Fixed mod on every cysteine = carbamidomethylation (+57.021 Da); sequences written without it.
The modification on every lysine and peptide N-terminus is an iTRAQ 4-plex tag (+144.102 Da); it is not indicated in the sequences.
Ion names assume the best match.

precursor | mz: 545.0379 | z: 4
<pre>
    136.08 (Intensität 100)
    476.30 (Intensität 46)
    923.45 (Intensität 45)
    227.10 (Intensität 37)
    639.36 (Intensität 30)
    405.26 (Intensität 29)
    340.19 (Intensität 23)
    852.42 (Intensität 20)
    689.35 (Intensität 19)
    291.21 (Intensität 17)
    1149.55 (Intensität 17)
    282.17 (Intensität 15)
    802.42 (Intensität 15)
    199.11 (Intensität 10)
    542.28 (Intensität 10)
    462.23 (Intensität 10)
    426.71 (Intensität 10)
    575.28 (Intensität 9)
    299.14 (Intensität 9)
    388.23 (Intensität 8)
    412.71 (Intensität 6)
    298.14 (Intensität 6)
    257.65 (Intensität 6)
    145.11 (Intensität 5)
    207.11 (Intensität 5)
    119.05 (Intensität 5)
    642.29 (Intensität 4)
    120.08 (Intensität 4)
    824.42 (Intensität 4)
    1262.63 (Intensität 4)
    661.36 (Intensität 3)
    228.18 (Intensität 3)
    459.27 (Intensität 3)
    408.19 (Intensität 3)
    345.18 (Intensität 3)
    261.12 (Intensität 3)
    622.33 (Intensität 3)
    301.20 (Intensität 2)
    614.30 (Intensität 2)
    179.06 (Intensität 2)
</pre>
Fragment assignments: y1+ = 291.21, y2+ = 405.26, y3+ = 476.30, y4+ = 639.36, y5+ = 802.42, b1+ = 282.17, b3+ = 542.28, b4+ = 689.35, b4++ = 345.18, b5+ = 852.42, b5++ = 426.71, b6+ = 923.45, b6++ = 462.23, b8+ = 1149.55, b8++ = 575.28, b9+ = 1262.63, y2-NH3+ = 388.23, y3-NH3+ = 459.27, y4-NH3+ = 622.33, a4+ = 661.36, a5+ = 824.42, int(PE-CO) = 199.11, int(PE) = 227.10, int(PY) = 261.12, int(APE) = 298.14, int(PEL) = 340.19, int(PYF) = 408.19, int(PYFYA) = 642.29, Imm-F = 120.08, Imm-Y = 136.08
ID: HPYFYAPELLYYANK
Confidence: 99%
Modifications: only the fixed ones
Chemical formula: C102[13C]6H149N21[15N]2O25
Calculated mass: 2176.1237 Da
Error: -0.6 ppm
Share of listed intensity explained: 92%
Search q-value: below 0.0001
Protein: Albumin (ALB, P02769)
Location: 169-183
Protein's organism: Bos taurus

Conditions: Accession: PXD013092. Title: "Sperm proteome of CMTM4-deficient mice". Taxonomy: Mus musculus. Sample conditions: material: sperm; itraq mix: Cmtm4 knockout and wild type. The peptides come from proteins digested with trypsin. The measurements were made on Q Exactive.